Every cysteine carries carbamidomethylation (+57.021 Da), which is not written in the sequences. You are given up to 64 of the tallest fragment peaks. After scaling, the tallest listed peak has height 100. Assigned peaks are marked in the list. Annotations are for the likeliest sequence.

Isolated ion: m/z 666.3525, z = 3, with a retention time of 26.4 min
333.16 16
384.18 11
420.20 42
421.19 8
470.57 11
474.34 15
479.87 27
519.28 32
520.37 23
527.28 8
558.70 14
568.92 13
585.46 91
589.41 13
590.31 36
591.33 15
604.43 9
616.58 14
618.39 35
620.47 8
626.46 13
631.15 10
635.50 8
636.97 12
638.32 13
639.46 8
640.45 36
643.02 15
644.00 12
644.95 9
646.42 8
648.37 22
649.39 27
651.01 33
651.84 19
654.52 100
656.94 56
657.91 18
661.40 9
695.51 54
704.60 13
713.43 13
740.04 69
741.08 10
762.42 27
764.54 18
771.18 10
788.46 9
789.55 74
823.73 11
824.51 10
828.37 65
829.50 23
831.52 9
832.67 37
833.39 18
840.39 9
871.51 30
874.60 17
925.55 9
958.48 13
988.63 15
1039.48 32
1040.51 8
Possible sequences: unknown

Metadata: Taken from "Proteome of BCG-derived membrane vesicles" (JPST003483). Organism of origin: Mycobacterium tuberculosis variant bovis BCG. The sample: strain: BCG; material: membrane vesicles; extract: SDS-PAGE in-gel tryptic digest. The proteins underwent trypsin digestion. The data come from LTQ Orbitrap Velos Pro. Expect fragment mass errors of up to 0.5 m/z.